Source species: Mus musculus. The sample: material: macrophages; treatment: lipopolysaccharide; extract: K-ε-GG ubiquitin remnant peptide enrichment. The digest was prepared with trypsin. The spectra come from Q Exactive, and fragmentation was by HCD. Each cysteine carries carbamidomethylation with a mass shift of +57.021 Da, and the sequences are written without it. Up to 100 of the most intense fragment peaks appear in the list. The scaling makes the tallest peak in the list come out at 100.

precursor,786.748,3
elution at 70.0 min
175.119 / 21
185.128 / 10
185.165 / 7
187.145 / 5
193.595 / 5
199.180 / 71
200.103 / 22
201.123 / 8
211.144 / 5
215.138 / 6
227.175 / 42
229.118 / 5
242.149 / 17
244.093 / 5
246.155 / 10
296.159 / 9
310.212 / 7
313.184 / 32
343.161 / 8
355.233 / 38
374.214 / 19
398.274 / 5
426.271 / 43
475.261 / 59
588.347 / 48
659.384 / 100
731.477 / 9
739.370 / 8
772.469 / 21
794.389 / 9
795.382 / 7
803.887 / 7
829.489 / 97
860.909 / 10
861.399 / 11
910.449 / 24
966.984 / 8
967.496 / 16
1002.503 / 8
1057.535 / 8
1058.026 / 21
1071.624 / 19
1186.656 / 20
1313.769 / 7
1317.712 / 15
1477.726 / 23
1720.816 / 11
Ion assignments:
175.119 y1
185.128 internal AI
187.145 internal LT-CO
199.180 a2
200.103 internal QA
215.138 internal LT
227.175 b2
242.149 internal LQ
244.093 internal DQ
246.155 y2
343.161 internal VDQ
355.233 b3
374.214 y3
398.274 a4
426.271 b4
475.261 y4
588.347 y5
659.384 y6
739.370 y12++
772.469 y7
794.389 y13-H2O++
829.489 y8
860.909 y14++
910.449 y15++
966.984 y16++
1002.503 y17++
1057.535 y18-H2O++
1058.026 y18-NH3++
1071.624 y9
1186.656 y10
1477.726 y12
1720.816 y14
First choice: LLQAIVDQCMDK(+114.04)GIALTQAR (0.99)
Mods: a diglycine remnant of ubiquitin on K12 | Matched intensity: 84% | Protein match: Serine palmitoyltransferase 1 (Sptlc1, O35704) | Location: 411-430 | Species: Mus musculus | Neutral mass: 2357.222 Da